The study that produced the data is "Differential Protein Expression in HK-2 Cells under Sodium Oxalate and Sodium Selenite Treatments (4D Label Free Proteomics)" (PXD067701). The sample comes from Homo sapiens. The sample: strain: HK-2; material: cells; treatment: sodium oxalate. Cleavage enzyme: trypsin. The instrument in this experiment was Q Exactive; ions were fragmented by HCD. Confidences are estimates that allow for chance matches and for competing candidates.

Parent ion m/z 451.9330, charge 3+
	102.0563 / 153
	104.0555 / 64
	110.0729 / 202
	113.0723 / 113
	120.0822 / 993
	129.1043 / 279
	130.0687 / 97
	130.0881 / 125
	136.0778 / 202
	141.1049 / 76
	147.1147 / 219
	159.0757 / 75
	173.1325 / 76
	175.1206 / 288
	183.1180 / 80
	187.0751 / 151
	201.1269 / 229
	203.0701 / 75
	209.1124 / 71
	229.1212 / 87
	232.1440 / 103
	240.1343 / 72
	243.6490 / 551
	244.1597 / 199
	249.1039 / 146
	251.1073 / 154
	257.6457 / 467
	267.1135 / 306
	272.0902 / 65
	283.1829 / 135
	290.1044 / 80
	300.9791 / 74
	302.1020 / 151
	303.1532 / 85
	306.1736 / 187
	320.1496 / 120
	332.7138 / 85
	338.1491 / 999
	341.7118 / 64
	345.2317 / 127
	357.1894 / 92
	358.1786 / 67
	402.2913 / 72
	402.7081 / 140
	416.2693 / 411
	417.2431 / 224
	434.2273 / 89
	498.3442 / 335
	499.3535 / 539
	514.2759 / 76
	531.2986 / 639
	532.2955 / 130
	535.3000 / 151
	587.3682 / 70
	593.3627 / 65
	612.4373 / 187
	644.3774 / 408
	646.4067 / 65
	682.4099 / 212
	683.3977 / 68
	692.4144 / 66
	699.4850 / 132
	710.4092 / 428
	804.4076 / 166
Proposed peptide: YRPPPVLDALGR - 99%
Modifications: none
Monoisotopic mass: 1352.7565 Da
Intensity explained: 29%
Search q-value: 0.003
From protein: Stalled ribosome sensor GCN1 (GCN1, Q92616)
Position in protein: 1210-1221
Organism: Homo sapiens
Neutral mass: 1352.777 Da
Stretches of unproven order: Y1-P3
Explained peaks:
- 175.1206: y1
- 232.1440: y2
- 345.2317: y3
- 416.2693: y4
- 531.2986: y5
- 644.3774: y6
- 209.1124: b3++
- 514.2759: b4
- 257.6457: b4++
- 306.1736: b5++
- 710.4092: b6
- 303.1532: b2-NH3
- 682.4099: a6
- 136.0778: imm(Y)